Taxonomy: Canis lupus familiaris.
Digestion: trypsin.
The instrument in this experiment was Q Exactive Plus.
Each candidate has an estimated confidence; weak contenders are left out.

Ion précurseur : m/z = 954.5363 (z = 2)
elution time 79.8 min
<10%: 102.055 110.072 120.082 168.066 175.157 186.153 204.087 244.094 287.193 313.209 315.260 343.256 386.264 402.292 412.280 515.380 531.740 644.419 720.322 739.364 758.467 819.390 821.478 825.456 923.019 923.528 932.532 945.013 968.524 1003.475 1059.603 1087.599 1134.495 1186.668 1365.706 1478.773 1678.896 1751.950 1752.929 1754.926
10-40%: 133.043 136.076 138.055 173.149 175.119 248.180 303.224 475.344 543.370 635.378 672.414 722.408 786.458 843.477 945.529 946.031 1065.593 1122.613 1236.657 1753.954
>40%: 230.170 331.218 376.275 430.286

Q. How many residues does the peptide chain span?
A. Residue count: 13.

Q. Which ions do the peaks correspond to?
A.
376.275 y1 +K[+229.1629]
475.344 y2 +V
635.378 y3 +C[+57.0215]
722.408 y4 +S
821.478 y5 +V
1065.593 y7 +PF
1122.613 y8 +G
1236.657 y9 +N
1365.706 y10 +E
1478.773 y11 +L
331.218 b1 +[+229.1629]-T
430.286 b2 +V
543.370 b3 +L
672.414 b4 +E
786.458 b5 +N
843.477 b6 +G
1087.599 b8 +PF
1186.668 b9 +V
412.280 b2-18
303.224 a1
402.292 a2
515.380 a3
644.419 a4
1059.603 a8
945.529 prec-18^2
946.031 prec-17^2
244.094 internal EN
102.055 imm. E
120.082 imm. F
133.043 imm. C(cam)
230.170 cleaved tag

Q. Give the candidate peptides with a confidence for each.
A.
- [+229.1629]-TVLENGPFVSC[+57.0215]VK[+229.1629] (firm)

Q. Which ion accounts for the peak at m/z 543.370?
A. mz=543.370; ion=b3; description=the first 3 residues (TVL), charge 1+

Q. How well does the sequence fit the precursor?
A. Compared with the calculated m/z (954.5369), the error amounts to -0.6 ppm.